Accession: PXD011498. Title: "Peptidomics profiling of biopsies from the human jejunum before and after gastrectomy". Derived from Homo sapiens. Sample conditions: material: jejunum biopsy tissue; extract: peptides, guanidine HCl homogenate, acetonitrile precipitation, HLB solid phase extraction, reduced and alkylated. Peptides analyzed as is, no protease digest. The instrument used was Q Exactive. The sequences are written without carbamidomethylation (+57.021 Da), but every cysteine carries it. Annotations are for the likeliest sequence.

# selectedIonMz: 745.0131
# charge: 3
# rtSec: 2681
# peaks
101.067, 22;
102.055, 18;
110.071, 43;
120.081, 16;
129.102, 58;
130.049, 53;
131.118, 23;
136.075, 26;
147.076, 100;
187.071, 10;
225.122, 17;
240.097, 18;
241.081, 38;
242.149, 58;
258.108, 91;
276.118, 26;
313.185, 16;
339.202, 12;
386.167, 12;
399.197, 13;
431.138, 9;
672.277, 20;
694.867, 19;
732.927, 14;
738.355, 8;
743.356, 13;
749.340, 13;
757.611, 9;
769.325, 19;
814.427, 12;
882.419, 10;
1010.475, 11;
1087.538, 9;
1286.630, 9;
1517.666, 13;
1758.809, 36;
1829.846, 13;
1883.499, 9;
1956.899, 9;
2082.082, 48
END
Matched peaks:
147.076  y1
276.118  y2
242.149  b2
313.185  b3
672.277  b6
769.325  b7
882.419  b8
1010.475  b9
1758.809  b16
1829.846  b17
130.049  y1-NH3
258.108  y2-H2O
386.167  y3-H2O
225.122  b2-NH3
187.071  internal AD
339.202  internal PLQ
431.138  internal AEDD
102.055  imm(E)
136.075  imm(Y)
Proposed sequence: LQAEDDPLQAKAYEADAQEQ, 0.99
PTMs: none
Calculated mass: 2232.0182 Da
Mass error: -0.3 ppm
Share of listed intensity explained: 57%
Species: Homo sapiens
Observed mass: 2232.017 Da
Residues the ladder does not order: L1-Q2, E4-D6, A10-D16